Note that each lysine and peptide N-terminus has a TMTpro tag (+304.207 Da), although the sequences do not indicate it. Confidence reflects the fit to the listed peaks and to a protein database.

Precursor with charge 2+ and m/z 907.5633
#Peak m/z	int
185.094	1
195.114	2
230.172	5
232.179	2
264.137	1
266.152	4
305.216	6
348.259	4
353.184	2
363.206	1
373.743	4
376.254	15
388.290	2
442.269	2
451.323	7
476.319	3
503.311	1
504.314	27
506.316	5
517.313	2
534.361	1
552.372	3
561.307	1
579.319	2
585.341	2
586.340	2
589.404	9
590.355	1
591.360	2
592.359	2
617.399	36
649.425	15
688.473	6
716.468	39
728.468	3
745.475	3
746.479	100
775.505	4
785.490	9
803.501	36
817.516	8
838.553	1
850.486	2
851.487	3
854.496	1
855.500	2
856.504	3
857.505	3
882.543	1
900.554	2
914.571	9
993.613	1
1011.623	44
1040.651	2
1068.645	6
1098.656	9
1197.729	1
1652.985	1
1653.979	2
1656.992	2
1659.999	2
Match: AQLVSPPAPPTK - 99%
Mods: only the fixed ones
Error: +8.9 ppm
Intensity explained: 89%
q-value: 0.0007
Neutral mass: 1813.112 Da
Order not shown by the fragments: none
Marked peaks:
- y1, 451.323
- y2, 552.372
- y3, 649.425
- y4, 746.479
- y5, 817.516
- y6, 914.571
- y7, 1011.623
- y7^2, 506.316
- y8, 1098.656
- y9, 1197.729
- b1, 376.254
- b2, 504.314
- b3, 617.399
- b4, 716.468
- b5, 803.501
- b6, 900.554
- b8, 1068.645
- y2-H2O, 534.361
- y4-H2O, 728.468
- y7-H2O, 993.613
- y9-H2O^2, 590.355
- b5-H2O, 785.490
- b6-H2O, 882.543
- a1, 348.259
- a2, 476.319
- a3, 589.404
- a4, 688.473
- a5, 775.505
- a8, 1040.651
- int(SP), 185.094
- int(PP), 195.114
- int(PPA), 266.152
- int(SPPA), 353.184
- int(PPAP), 363.206
- int(PPAPPT), 561.307
- cleaved tag, 305.216

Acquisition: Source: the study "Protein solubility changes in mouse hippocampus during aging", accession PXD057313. The sample under study is from Mus musculus. Recorded for this sample: run type: fraction series; material: hippocampus; fraction: 8. Enzyme: trypsin. The fragmentation method was HCD, and the measurements were made on Orbitrap Exploris 480.